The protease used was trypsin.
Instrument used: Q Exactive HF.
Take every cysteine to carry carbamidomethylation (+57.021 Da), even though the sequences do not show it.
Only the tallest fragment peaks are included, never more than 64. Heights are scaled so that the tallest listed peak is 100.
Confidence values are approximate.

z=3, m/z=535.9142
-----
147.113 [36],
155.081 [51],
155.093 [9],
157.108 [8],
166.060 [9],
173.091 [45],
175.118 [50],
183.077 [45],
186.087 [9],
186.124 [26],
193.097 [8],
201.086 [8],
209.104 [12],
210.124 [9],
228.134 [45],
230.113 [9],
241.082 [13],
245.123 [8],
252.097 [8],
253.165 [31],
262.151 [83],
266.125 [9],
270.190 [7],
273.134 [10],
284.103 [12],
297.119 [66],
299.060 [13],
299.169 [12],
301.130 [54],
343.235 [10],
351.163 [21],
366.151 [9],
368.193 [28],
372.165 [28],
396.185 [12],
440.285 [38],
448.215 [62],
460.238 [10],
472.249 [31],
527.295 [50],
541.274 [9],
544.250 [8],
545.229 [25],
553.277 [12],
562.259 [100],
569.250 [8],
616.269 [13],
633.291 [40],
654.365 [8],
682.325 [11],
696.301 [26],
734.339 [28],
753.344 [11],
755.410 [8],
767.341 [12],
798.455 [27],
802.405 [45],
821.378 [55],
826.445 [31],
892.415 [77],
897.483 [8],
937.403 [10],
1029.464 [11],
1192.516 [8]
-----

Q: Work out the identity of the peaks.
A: y1+ (175.12), y2+ (262.15), y4+ (448.22), y5+ (562.26), y6+ (633.29), y7+ (734.34), y8+ (821.38), y9+ (892.42), y10+ (1029.46), y11+ (1192.52), b2+ (201.09), y1-H2O+ (157.11), y2-NH3+ (245.12), y5-H2O+ (544.25), y5-NH3+ (545.23), y6-NH3+ (616.27), b2-H2O+ (183.08), b3-H2O+ (297.12), b4-H2O+ (396.19), b6-H2O+ (696.30), b7-H2O+ (767.34), a2+ (173.09), internal AN (186.09), internal HA (209.10), internal YH-CO (273.13), internal YH (301.13), internal YHA (372.17)

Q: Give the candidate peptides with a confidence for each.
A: EANVYHASTANGESR (confidence 0.99)